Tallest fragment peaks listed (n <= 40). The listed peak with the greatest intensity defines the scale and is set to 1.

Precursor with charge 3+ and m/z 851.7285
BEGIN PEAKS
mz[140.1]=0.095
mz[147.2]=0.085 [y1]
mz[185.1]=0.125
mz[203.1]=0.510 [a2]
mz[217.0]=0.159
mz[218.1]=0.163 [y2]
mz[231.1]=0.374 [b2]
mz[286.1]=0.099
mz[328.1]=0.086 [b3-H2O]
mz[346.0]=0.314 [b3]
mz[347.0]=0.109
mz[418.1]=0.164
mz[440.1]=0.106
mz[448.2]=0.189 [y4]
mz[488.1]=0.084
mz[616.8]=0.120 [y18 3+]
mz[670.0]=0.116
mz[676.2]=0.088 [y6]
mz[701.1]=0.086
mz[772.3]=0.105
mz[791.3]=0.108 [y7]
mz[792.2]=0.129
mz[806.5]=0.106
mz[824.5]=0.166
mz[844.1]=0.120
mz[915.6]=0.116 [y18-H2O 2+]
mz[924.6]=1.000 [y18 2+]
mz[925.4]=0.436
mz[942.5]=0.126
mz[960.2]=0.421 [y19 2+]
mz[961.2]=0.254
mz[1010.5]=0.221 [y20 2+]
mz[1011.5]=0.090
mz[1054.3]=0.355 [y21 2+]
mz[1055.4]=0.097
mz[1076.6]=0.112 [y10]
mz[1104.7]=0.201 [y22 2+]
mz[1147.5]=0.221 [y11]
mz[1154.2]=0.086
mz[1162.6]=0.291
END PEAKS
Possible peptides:
#1 TEDTSTAPSTSAEKADGIDIDTEAK (very strong, 99%)
Calculated mass: 2552.1613 Da
Precursor error: +0.9 ppm
Share of listed intensity explained: 60%
Cleavages seen: 13 of 24
Measured neutral mass: 2552.164 Da
Order not shown by the fragments: T1-E2, P8-K14, D16-I18, I20-D21, T22-E23

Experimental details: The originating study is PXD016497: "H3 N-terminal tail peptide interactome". Species of origin: Xenopus laevis. Recorded for this sample: material: egg extract; extract: biotinylated H3.3 N-terminal tail peptide pull-down, streptavidin beads. The digest was prepared with trypsin. Note that the data were acquired on Orbitrap Fusion with HCD fragmentation. The fragment scans are low resolution (about ±0.5 m/z).